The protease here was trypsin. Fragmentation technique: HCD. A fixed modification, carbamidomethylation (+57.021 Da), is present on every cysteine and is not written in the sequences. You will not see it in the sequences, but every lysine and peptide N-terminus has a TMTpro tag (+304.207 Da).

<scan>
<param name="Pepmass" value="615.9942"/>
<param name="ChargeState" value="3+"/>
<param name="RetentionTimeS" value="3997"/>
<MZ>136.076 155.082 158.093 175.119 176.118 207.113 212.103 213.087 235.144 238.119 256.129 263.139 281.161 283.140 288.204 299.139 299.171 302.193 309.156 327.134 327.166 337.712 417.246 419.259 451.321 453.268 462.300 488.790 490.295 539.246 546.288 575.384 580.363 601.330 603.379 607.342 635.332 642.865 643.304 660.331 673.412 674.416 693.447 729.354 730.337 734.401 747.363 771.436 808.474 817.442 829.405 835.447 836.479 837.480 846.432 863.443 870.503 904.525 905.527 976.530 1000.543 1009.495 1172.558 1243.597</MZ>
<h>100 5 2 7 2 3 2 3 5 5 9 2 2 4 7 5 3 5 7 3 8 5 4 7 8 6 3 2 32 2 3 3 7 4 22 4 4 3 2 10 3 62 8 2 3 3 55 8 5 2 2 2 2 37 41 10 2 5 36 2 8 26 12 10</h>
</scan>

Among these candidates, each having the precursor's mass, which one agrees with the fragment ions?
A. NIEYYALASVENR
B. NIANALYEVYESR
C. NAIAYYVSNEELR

The answer is C, NAIAYYVSNEELR. b and y ions that find a matching peak: 2 for A, 5 for B and 16 for C.

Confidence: secure
Labelled peaks: {"immonium Y": 136.076, "y1-NH3": 158.093, "y1": 175.119, "internal-YV-CO": 235.144, "internal-YV": 263.139, "y2": 288.204, "internal-YY-CO": 299.139, "internal-YY": 327.134, "y3": 417.246, "b1": 419.259, "a2": 462.300, "b2": 490.295, "y4": 546.288, "a3": 575.384, "b3": 603.379, "y5-NH3": 643.304, "y5": 660.331, "b4": 674.416, "y6-H2O": 729.354, "y6-NH3": 730.337, "y6": 747.363, "y7-NH3": 829.405, "b5": 837.480, "y7": 846.432, "b6": 1000.543, "y8": 1009.495, "y9": 1172.558, "y10": 1243.597}